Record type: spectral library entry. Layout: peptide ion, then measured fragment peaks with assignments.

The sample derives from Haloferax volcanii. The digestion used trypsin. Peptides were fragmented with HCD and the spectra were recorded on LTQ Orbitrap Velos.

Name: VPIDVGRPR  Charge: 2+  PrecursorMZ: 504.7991
101.07 9
104.05 16
110.07 19
112.09 9 immonium R-NH3
115.05 4
115.09 8
120.08 15
129.10 11
136.08 16
141.07 4
145.08 5
147.11 6
154.76 4
158.09 23 y1-NH3
169.13 17 a2
171.08 4
174.07 4
175.12 44 y1
183.15 33 internal PI-CO
187.14 7
197.13 15 b2
207.11 7
211.14 8 internal PI
232.14 4
244.09 6
252.14 4
272.17 10 y2
276.13 8
287.13 14
289.13 14
292.68 47 y5^2+
326.17 17 internal PID
330.11 4
350.20 8 y6^2+
391.16 6
406.74 5 y7^2+
418.18 9
425.24 8 b4
428.26 6
444.29 7
446.75 6 y8-NH3^2+
447.25 4
455.27 100 y8^2+
468.27 6 y4-NH3
485.29 9 y4
487.19 7
542.34 4
543.29 6
567.34 10 y5-NH3
572.39 5
584.36 21 y5
639.36 7
656.36 4
659.42 7
682.36 24 y6-NH3
699.39 25 y6
753.43 4
775.37 4
795.45 16 y7-NH3
796.44 5
812.47 19 y7
892.50 5 y8-NH3
909.53 10 y8
Reliability: 0.99

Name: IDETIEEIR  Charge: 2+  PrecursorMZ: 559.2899
102.05 10 immonium E
110.07 14
129.10 7
140.07 5
158.09 11 y1-NH3
171.15 71
173.13 4
175.12 57 y1
183.11 15
185.09 7
186.12 4
187.14 11 internal TI-CO
199.14 25
201.12 41 a2
203.10 4 internal ET-CO
213.09 14 internal ET-H2O
215.14 10 internal TI
217.08 9 internal DE-CO
229.12 49 b2
231.10 8 internal ET
243.13 7 internal IE
245.08 16 internal DE
259.09 12 internal EE
271.18 13 y2-NH3
287.17 4
288.20 49 y2
308.16 5
312.16 8
326.17 4 internal ETI-H2O
328.11 15 internal DET-H2O
328.19 5
330.16 5 a3
343.21 4
344.18 5 internal ETI
346.12 15 internal DET
358.16 7 b3
360.23 5
372.18 6 internal IEE
382.21 4
417.24 19 y3
441.20 8 b4-H2O
444.26 7
459.21 5 b4
461.28 22
473.22 6 internal ETIE
528.27 6 y4-H2O
529.26 4 y4-NH3
546.29 48 y4
573.29 3
590.33 26
659.37 44 y5
689.39 20
760.42 55 y6
790.44 39
871.45 18 y7-H2O
875.45 5
889.46 65 y7
901.47 18
919.48 81
920.48 8
960.47 4
986.48 15 y8-H2O
1004.49 100 y8
1018.55 12
Reliability: 0.99

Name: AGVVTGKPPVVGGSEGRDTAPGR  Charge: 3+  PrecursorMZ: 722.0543
110.07 3
129.10 38
156.08 3
169.13 6 internal PV-CO
171.15 2 internal VV-CO
175.12 9 y1
183.11 7 internal VT-H2O
186.12 16 internal GK
195.11 3 internal PP
197.13 4 internal PV
199.14 2 internal VV
201.12 5 internal VT
217.12 4
228.13 34 b3
256.16 3 internal GVV
269.16 3 internal TGK-H2O
287.17 10 internal TGK
294.18 6 internal PPV
296.19 2
299.21 6 a4
311.17 3
312.17 4 y3-NH3
314.17 6
327.20 3 b4
329.19 5 y3
365.25 2
368.20 2
393.25 4 internal PPVV
400.23 2 y4
415.22 3 y8^2+
428.25 3 b5
501.28 19 y5
517.94 9
580.28 6 y12^2+
587.31 11
616.30 3 y6
629.81 11 y13^2+
655.24 2
679.35 4 y14^2+
698.35 3
719.36 2 y15-NH3^2+
727.87 28 y15^2+
746.86 2
755.39 4 y7-NH3
759.38 2
767.40 4 y16-H2O^2+
767.89 23 y16-NH3^2+
776.40 100 y16^2+
785.31 2
840.44 6 y17^2+
857.30 6
868.96 14 y18^2+
910.98 4 y19-NH3^2+
919.48 22 y19^2+
969.01 4 y20^2+
969.52 5 y20^2+ isotope
1051.52 5
1102.55 3
1142.52 6 y12-NH3
1159.55 2 y12
1223.63 2
1241.59 5 y13-NH3
1437.73 5
1951.28 2
Reliability: 0.99

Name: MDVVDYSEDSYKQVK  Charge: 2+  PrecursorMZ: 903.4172
104.05 7 immonium M
129.10 19 y1-H2O
130.09 5 y1-NH3
136.08 15 immonium Y
147.11 5 y1
171.15 6
174.06 4
187.11 11 internal DV-CO
201.07 7
215.10 11 internal DV
217.08 4 internal SE
219.08 13 a2
223.11 2 internal YS-CO
246.18 4 y2
247.07 100 b2
251.10 8 internal YS
279.10 4 internal DY
292.17 6 internal YK
314.10 3 internal SED-H2O
314.17 7 internal DVV
318.15 4 a3
332.11 7 internal SED
346.14 36 b3
348.12 3 internal DYS-H2O
356.23 9 y3-H2O
357.21 7 y3-NH3
366.13 5 internal DYS
374.24 5 y3
401.13 5
417.22 2
419.14 5 internal SEDS
461.17 2
477.16 3
495.17 3 internal DYSE
502.33 11 y4
507.26 4 internal SYKQ
536.20 3
546.19 3
554.21 4
560.24 2 b5
564.19 4
606.33 2
610.20 3
622.28 3
665.40 3 y5
679.22 4
697.23 2
752.43 6 y6
831.36 2
838.36 4
867.46 6 y7
887.40 2
937.43 2
996.49 2 y8
997.51 2
1001.42 2
1083.52 9 y9
1098.44 2
1100.49 2
1116.45 4
1215.51 4
1246.59 4 y10
1361.62 7 y11
1460.68 3 y12
Reliability: 0.99